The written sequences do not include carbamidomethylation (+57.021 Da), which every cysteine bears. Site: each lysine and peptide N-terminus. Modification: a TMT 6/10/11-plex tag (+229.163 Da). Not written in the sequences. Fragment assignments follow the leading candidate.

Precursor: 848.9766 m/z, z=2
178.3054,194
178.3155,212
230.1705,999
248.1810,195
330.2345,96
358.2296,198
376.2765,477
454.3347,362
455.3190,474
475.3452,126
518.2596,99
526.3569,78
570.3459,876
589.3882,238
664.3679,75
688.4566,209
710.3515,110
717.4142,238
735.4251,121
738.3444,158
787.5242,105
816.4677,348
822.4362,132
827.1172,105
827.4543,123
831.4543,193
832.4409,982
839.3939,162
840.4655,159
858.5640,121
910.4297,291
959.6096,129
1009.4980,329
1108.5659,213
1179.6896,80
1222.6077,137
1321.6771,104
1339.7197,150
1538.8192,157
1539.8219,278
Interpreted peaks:
mz,ion
376.2765,y1 +K
475.3452,y2 +V
589.3882,y3 +N
688.4566,y4 +V
787.5242,y5 +V
858.5640,y6 +A
959.6096,y7 +T
1179.6896,y9 +GY
1339.7197,y10 +C
358.2296,b1 +Q
518.2596,b2 +C
738.3444,b4 +GY
839.3939,b5 +T
910.4297,b6 +A
1009.4980,b7 +V
1108.5659,b8 +V
1222.6077,b9 +N
1321.6771,b10 +V
330.2345,a1
710.3515,a4
840.4655,prec-NH3²⁺
230.1705,tag ion
Plausible peptides:
  QCGYTAVVNVK [0.99]
Mods: only the fixed ones
Error: +0.2 ppm
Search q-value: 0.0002
Measured neutral mass: 1695.939 Da
Order not shown by the fragments: G3-Y4

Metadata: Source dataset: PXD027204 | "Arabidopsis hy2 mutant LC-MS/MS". Sample source (organism): Arabidopsis thaliana. Sample conditions: strain: Col-4; material: seedlings; genotype: wild type; medium: half-strength Murashige and Skoog, 1% sucrose, agar; fraction: 5. Peptides were produced with trypsin as the protease. Mass spectrometer Orbitrap Fusion Lumos, fragmentation HCD.